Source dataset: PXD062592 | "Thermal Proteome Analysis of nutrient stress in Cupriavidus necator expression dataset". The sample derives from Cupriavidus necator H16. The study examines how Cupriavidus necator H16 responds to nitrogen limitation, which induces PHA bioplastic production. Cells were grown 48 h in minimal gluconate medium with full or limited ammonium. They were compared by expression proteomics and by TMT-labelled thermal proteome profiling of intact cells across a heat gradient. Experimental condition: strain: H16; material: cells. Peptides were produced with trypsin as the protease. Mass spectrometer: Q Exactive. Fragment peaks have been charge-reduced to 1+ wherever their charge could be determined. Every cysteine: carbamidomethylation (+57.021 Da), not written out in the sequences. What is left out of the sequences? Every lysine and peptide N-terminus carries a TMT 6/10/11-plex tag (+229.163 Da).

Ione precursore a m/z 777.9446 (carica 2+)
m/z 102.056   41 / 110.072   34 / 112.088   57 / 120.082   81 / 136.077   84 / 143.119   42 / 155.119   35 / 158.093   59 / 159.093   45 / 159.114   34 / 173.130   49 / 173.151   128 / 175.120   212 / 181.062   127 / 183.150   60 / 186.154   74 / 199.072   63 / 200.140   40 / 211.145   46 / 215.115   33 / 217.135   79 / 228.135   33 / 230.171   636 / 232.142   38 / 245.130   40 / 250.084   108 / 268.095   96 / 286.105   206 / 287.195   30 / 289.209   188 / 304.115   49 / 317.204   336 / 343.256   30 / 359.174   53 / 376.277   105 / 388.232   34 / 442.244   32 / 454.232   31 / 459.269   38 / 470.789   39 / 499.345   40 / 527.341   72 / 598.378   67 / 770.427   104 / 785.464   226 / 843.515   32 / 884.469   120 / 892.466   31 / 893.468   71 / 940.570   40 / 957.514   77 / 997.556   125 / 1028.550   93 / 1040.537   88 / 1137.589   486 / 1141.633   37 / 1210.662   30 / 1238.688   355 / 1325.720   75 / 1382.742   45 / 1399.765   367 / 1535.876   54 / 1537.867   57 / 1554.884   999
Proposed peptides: {"SPLAGDNLVNIGR": "very strong, 99%"}
Modified residues: only the fixed ones
Elemental formula: C64[13C]4H116N19[15N]O21
Precursor error: +1.2 ppm
Intensity explained: 55%
Cleavages seen: 11 of 12
Observed mass: 1553.875 Da
Order taken from the database: G5-D6
Fragment annotation:
m/z 102.056   41 (unassigned) / 110.072   34 (unassigned) / 112.088   57 (R-NH3 immonium) / 120.082   81 (unassigned) / 136.077   84 (unassigned) / 143.119   42 (unassigned) / 155.119   35 (unassigned) / 158.093   59 (y1-NH3) / 159.093   45 (unassigned) / 159.114   34 (unassigned) / 173.130   49 (unassigned) / 173.151   128 (unassigned) / 175.120   212 (y1) / 181.062   127 (unassigned) / 183.150   60 (unassigned) / 186.154   74 (unassigned) / 199.072   63 (unassigned) / 200.140   40 (unassigned) / 211.145   46 (unassigned) / 215.115   33 (y2-NH3) / 217.135   79 (unassigned) / 228.135   33 (unassigned) / 230.171   636 (tag ion) / 232.142   38 (y2) / 245.130   40 (unassigned) / 250.084   108 (unassigned) / 268.095   96 (unassigned) / 286.105   206 (unassigned) / 287.195   30 (unassigned) / 289.209   188 (a1) / 304.115   49 (unassigned) / 317.204   336 (b1) / 343.256   30 (unassigned) / 359.174   53 (unassigned) / 376.277   105 (unassigned) / 388.232   34 (unassigned) / 442.244   32 (y4-NH3) / 454.232   31 (internal PLAGD) / 459.269   38 (y4) / 470.789   39 (unassigned) / 499.345   40 (a3) / 527.341   72 (b3) / 598.378   67 (b4) / 770.427   104 (b6) / 785.464   226 (y7) / 843.515   32 (unassigned) / 884.469   120 (b7) / 892.466   31 (unassigned) / 893.468   71 (unassigned) / 940.570   40 (unassigned) / 957.514   77 (y9) / 997.556   125 (b8) / 1028.550   93 (y10) / 1040.537   88 (unassigned) / 1137.589   486 (unassigned) / 1141.633   37 (y11) / 1210.662   30 (b10) / 1238.688   355 (y12) / 1325.720   75 (unassigned) / 1382.742   45 (unassigned) / 1399.765   367 (unassigned) / 1535.876   54 (unassigned) / 1537.867   57 (unassigned) / 1554.884   999 (p)